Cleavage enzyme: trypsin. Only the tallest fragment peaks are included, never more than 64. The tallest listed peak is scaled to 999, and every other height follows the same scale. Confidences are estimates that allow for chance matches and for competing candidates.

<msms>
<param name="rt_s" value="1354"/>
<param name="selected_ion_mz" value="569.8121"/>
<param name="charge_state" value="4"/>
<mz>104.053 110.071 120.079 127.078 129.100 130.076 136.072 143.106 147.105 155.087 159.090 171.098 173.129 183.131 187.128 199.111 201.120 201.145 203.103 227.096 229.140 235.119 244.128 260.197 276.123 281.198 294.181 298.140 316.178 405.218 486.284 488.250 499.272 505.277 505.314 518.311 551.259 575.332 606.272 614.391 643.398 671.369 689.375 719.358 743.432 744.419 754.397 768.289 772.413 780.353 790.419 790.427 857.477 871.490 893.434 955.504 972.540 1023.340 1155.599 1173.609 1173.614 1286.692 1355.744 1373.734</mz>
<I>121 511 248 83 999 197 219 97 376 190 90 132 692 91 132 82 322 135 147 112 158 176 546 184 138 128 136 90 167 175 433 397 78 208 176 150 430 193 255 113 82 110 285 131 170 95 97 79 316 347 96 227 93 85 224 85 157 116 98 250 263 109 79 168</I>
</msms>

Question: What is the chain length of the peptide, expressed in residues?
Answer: 21 amino acid residues.

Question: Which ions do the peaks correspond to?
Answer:
110.071 → immonium H
486.284 → y4
772.413 → b8-H2O
689.375 → b7
1173.614 → b12-NH3
1173.609 → y10
575.332 → b6
260.197 → y2
235.119 → b2
405.218 → b4
743.432 → y6
1373.734 → y12
316.178 → b3-H2O
972.540 → y8
518.311 → b5
614.391 → y5
671.369 → b7-H2O
1286.692 → y11
1155.599 → y10-H2O
790.419 → b8
955.504 → y8-NH3
871.490 → y7

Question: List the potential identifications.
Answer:
1. HPVALGNTLSISNTQEKPELK: 0.99

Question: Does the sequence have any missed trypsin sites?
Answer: Count: 0.